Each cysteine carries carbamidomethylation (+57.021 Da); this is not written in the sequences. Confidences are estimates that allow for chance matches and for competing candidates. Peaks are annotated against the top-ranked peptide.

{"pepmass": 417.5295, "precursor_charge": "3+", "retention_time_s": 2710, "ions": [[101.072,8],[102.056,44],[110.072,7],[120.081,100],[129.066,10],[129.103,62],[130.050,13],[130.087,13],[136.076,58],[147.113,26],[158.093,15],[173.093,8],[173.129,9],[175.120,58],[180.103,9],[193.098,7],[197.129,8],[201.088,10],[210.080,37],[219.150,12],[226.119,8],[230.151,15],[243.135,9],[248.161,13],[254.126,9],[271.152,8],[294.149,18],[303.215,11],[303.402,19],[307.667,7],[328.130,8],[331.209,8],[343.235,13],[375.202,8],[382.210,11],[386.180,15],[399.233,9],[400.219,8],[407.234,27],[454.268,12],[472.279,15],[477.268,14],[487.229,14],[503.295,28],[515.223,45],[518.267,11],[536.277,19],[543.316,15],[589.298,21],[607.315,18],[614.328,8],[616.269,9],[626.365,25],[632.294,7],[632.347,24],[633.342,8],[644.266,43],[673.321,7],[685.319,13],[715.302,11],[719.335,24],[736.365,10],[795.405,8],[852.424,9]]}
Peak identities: y1 at 147.113, y2 at 294.149, y3 at 407.234, y4 at 536.277, y5 at 607.315, b2 at 271.152, b3 at 386.180, b4 at 515.223, b5 at 644.266, b6 at 715.302, y1-18 at 129.103, y1-17 at 130.087, y2-64 at 230.151, y3-64 at 343.235, y4-64 at 472.279, y4-18 at 518.267, y5-64 at 543.316, y5-18 at 589.298, y6-17 at 719.335, b2-17 at 254.126, a4 at 487.229, a5 at 616.269, imm. E at 102.056
Peptide matches: {"NRDEEAELM[Oxidation]K": "confident"}
Molecular formula: C49H83N15O21S
Mass error: +4.6 ppm
Backbone bonds with an ion: 8 of 9
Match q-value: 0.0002
Taxon: Drosophila melanogaster
Stretches of unproven order: N1-R2

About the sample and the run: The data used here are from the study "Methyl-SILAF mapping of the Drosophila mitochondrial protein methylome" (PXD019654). Material from Drosophila melanogaster was analysed. The digestion used trypsin. Fragmentation was carried out by HCD.